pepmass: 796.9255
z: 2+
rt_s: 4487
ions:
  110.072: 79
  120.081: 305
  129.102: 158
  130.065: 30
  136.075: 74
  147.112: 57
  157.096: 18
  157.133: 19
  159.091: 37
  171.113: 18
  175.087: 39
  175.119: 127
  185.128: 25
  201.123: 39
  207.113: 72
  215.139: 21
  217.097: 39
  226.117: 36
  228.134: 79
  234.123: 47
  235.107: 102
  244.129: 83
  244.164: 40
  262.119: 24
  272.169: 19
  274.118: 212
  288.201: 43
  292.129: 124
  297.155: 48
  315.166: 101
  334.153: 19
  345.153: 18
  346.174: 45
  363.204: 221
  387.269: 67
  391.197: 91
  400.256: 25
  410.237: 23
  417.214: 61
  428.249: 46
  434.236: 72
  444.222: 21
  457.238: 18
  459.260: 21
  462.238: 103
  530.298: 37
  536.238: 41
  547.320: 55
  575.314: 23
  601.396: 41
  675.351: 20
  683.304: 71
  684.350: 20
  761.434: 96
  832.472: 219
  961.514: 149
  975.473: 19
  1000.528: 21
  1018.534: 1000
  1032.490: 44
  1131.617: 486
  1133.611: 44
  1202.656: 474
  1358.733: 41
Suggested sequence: FSGVALGEAC[+57.0215]TIVIR
Conf.: 99%
Modified residues: carbamidomethylation on C10
Chemical formula: C70H117N19O21S
Monoisotopic mass: 1591.8392 Da
Precursor error: -1.7 ppm
Backbone bonds with an ion: 12 of 14
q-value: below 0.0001
Protein: T-complex protein 1 subunit beta (A0A7M7LNN9)
Organism: Nasonia vitripennis
Precursor neutral mass: 1591.836 Da
Matched peaks: {"y1": 175.119, "y2": 288.201, "y3": 387.269, "y5": 601.396, "y6": 761.434, "y7": 832.472, "y8": 961.514, "y9": 1018.534, "y10": 1131.617, "y11": 1202.656, "y13": 1358.733, "b2": 235.107, "b3": 292.129, "b4": 391.197, "b5": 462.238, "b6": 575.314, "y9-H2O": 1000.528, "b2-H2O": 217.097, "b3-H2O": 274.118, "b5-H2O": 444.222, "a2": 207.113, "a4": 363.204, "a5": 434.236, "a6": 547.320, "int GV-CO": 129.102, "int GV": 157.096, "int AL-CO": 157.133, "int VA": 171.113, "int AL": 185.128, "int TI": 215.139, "int SGV-H2O": 226.117, "int GVA": 228.134, "int SGV": 244.129, "int SGVA": 315.166, "imm(F)": 120.081}

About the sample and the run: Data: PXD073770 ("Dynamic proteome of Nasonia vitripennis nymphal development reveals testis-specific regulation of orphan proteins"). Organism of origin: Nasonia vitripennis. The digesting enzyme was trypsin. The spectra were recorded on Q Exactive HF.